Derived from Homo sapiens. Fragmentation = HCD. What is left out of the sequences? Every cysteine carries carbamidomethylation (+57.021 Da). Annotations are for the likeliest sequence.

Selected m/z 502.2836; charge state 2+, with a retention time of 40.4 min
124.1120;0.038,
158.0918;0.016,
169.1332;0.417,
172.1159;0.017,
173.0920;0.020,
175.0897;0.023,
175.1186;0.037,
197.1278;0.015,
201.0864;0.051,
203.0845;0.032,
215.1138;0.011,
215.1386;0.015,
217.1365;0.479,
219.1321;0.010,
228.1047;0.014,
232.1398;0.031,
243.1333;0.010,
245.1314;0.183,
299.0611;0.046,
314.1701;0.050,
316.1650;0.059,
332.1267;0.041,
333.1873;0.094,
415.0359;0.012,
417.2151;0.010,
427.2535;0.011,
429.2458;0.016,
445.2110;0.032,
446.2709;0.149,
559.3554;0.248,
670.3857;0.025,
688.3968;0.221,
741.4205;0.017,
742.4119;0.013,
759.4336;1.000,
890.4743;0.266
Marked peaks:
y1	175.12
y2	232.14
y3	333.19
y4	446.27
y5	559.36
y6	688.40
y7	759.43
y8	890.47
b2	245.13
b3	316.17
b4	445.21
y1-NH3	158.09
y2-NH3	215.11
y4-NH3	429.25
y6-H2O	670.39
y7-H2O	741.42
y7-NH3	742.41
a2	217.14
a4	417.22
internal AE-CO	173.09
internal MA-CO	175.09
internal LT-H2O	197.13
internal AE	201.09
internal MA	203.08
internal LT	215.14
internal EL	243.13
internal AEL	314.17
internal MAE	332.13
internal AELL	427.25
Potential peptides:
1. IMAELLTGR, almost certain
Mods: none; Elemental formula: C43H78N12O13S; Theoretical neutral mass: 1002.5532 Da; Explained intensity: 85%; Protein: Mitogen-activated protein kinase 14 (MAPK14, Q16539); Position in protein: 212-220; Species: Homo sapiens; Order not fixed by the main ion series: none